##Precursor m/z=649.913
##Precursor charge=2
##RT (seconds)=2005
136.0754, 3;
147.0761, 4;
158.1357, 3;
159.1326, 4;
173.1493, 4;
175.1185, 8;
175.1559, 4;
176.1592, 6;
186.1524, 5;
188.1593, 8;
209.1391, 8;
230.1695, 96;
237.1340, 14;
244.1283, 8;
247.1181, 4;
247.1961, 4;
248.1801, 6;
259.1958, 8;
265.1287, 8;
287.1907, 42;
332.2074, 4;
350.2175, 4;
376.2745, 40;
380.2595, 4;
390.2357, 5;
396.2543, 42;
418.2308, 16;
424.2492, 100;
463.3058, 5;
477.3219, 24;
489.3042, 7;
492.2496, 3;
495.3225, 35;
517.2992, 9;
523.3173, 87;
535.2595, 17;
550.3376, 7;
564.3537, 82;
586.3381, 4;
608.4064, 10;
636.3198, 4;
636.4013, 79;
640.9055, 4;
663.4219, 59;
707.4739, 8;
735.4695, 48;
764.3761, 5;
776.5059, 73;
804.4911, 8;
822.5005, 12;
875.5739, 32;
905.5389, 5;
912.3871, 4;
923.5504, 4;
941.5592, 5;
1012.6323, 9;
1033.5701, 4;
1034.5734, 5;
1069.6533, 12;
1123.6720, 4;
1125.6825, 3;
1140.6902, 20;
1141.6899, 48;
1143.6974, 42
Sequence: (+229.16)-GHVLVSTK(+229.16)
Match confidence: 99%
PTMs: a TMT 6/10/11-plex tag on the N-terminus and a TMT 6/10/11-plex tag on K8
Formula: C53[13C]8H105N13[15N]2O15
Calculated mass: 1297.8124 Da
Intensity explained: 74%
Backbone bonds with an ion: 7 of 7
Protein: Nitrilase and fragile histidine triad fusion protein NitFhit (NitFhit, O76464)
Protein positions: 347-354
Fragment assignments:
209.14,internal HV-CO
230.17,cleaved tag
237.13,internal HV
259.20,a1
287.19,b1
350.22,internal HVL
376.27,y1
396.25,a2
424.25,b2
477.32,y2
495.32,a3
523.32,b3
564.35,y3
608.41,a4
636.40,b4
640.91,precursor-H2O^2+
663.42,y4
707.47,a5
735.47,b5
776.51,y5
804.49,b6-H2O
822.50,b6
875.57,y6
905.54,b7-H2O
923.55,b7
1012.63,y7

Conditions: The sample was taken from Drosophila melanogaster. The study asks how the skeletal muscle proteome of Drosophila changes with age, as part of work on the ubiquitin-conjugating enzyme UBE2D/eff in proteostasis. Thoraces from young (1-week) and old (8-week) male w1118 flies (5 biological replicates each) were TMT-labelled, pooled and fractionated, so every run holds all samples. The sample: run type: fraction series; strain: w1118; material: thorax (skeletal muscle), male; mixed conditions: age 1 week and 8 weeks; fraction: 3. The digesting enzyme was trypsin. Setup: Orbitrap Fusion, HCD.